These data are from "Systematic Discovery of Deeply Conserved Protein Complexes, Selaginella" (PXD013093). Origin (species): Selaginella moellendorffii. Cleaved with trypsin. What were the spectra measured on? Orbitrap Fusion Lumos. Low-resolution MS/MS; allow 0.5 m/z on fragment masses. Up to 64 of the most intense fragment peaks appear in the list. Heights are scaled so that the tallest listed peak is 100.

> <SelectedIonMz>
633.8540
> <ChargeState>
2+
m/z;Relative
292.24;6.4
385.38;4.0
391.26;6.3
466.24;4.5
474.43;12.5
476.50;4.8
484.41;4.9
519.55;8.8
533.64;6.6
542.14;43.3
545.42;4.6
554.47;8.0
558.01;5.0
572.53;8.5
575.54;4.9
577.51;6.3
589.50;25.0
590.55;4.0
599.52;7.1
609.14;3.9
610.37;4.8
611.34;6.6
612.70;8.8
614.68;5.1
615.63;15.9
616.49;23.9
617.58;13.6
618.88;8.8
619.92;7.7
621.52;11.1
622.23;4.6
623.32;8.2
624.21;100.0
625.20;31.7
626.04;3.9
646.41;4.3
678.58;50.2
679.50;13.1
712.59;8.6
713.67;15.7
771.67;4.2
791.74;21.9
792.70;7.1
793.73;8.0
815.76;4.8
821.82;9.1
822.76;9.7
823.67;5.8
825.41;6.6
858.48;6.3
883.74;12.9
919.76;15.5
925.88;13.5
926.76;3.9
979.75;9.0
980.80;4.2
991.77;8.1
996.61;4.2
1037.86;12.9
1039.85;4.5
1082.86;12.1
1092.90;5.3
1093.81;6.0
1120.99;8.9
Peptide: ALYQIGFWIR
Est. probability: 99%
PTMs: none
Elemental formula: C63H91N15O13
Calculated mass: 1265.6921 Da
Matched intensity: 36%
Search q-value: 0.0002
From protein: Gamma carbonic anhydrase (SELMODRAFT_145865, D8RCC3)
Protein positions: 5-14
Taxon: Selaginella moellendorffii
Annotation:
y3: 474.43
b4: 476.50
y8²⁺: 542.14
b5-NH3: 572.53
b5: 589.50
b5 13C: 590.55
y4: 621.52
b6: 646.41
y5: 678.58
y5 13C: 679.50
y6: 791.74
y6 13C: 792.70
b7: 793.73
y7: 919.76
b8: 979.75
b8 13C: 980.80
y8: 1082.86
b9: 1092.90